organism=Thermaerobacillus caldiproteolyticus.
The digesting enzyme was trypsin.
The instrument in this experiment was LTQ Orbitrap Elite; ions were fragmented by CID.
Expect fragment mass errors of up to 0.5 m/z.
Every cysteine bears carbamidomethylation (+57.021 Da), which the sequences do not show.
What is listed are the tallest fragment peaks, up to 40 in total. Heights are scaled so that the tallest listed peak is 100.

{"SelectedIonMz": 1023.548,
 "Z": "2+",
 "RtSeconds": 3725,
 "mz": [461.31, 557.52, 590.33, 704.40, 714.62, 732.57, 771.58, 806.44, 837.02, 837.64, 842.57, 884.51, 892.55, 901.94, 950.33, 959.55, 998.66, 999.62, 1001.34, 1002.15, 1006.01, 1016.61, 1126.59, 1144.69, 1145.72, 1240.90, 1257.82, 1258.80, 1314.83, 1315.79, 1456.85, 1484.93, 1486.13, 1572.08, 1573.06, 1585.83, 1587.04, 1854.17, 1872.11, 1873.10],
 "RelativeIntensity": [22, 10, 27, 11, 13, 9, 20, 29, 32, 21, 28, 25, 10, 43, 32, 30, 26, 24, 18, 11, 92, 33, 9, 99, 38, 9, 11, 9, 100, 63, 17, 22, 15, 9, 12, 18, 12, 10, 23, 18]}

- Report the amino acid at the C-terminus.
  R, that is, arginine.

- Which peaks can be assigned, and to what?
  461.31 = y4, 590.33 = y5, 806.44 = y7, 1016.61 = y9, 1144.69 = y10, 1257.82 = y11, 1314.83 = y12, 714.62 = y13++, 1484.93 = y14, 1572.08 = y15, 837.02 = y16++, 901.94 = y17++, 950.33 = y18++, 732.57 = b7, 1240.90 = b12, 1456.85 = b14, 1585.83 = b15, 1872.11 = b18, 998.66 = y9-H2O, 1126.59 = y10-H2O, 892.55 = y17-H2O++, 884.51 = b9-H2O, 1854.17 = b18-H2O, 704.40 = a7, 1145.72 = y10 iso1, 1258.80 = y11 iso1, 1315.79 = y12 iso1, 1873.10 = b18 iso1

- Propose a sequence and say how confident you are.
  1. FPETSGIGIKPISEEGTKR (99%)

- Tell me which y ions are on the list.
  y4, y5, y7, y9, y10, y11, y12, y13, y14, y15, y16, y17 and y18.

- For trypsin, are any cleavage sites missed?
  The enzyme failed to cut after K18, giving a count of 1.